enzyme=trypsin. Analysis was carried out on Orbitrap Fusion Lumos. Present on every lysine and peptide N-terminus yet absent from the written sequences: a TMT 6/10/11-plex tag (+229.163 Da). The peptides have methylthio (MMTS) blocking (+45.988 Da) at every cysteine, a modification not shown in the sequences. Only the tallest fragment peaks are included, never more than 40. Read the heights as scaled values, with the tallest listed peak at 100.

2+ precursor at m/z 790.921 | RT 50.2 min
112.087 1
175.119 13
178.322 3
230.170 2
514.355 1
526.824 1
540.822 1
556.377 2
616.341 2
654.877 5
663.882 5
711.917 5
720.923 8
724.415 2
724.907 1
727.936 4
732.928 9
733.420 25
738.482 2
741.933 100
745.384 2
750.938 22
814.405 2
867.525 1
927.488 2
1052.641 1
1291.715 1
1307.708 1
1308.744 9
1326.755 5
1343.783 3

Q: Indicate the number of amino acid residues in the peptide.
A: Residue count: 11.

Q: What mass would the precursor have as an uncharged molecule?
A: Applying (m/z − 1.00728) × 2 yields 1579.827 Da.

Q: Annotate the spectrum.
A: y(1) at 175.119, y(5) at 616.341, y(6) at 745.384, b(3) at 556.377, y(7)-H3PO4 at 814.405, y(8)-H3PO4 at 927.488, b(5)-H3PO4 at 738.482, b(6)-H3PO4 at 867.525, b(8)-H3PO4^2 at 540.822, b(10)-H3PO4 at 1308.744, b(10)-H3PO4^2 at 654.877, prec-H3PO4^2 at 741.933, immonium R-NH3 at 112.087, tag ion at 230.170

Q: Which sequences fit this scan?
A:
1. GIRLS[Phospho]ENVIDR 99%

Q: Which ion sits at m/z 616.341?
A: The peak at m/z 616.341 comes from y(5), that is, the last 5 residues (NVIDR), charge 1+.

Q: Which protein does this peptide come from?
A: MICOS complex subunit Mic19 (Chchd3, Q9CRB9), residues 25 to 35.